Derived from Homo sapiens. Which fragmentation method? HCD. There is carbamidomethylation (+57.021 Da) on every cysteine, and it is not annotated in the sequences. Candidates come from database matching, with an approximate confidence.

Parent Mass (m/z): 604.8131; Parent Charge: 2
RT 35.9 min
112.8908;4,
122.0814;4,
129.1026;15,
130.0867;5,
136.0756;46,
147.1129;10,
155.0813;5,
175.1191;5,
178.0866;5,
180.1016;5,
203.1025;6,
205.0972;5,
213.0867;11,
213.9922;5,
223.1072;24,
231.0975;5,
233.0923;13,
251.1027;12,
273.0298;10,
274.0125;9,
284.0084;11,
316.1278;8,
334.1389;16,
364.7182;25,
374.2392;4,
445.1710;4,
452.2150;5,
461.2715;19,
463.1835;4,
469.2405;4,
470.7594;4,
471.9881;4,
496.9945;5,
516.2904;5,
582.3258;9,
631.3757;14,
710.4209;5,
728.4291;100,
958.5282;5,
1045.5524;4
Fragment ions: y1 147.11; y3 374.24; y4 461.27; y6 631.38; y7 728.43; y7^2+ 364.72; y9 958.53; y10 1045.55; b2 251.10; y1-18 129.10; y1-17 130.09; y7-18 710.42; y9-18^2+ 470.76; b2-18 233.09; b3-18 334.14; b4-18 463.18; a2 223.11; internal PG 155.08; internal TE-28 203.10; internal TE-18 213.09; internal TE 231.10; internal PGISN 469.24; internal PGISNI 582.33; Imm-Y 136.08
Best match: YSTEPGISNIK
Certainty: confident
Mods: none | Formula: C53H85N13O19 | Monoisotopic mass: 1207.6085 Da | Precursor mass error: +2.6 ppm | Observed mass: 1207.612 Da | Order taken from the database: T3-E4, G6-I7, N9-I10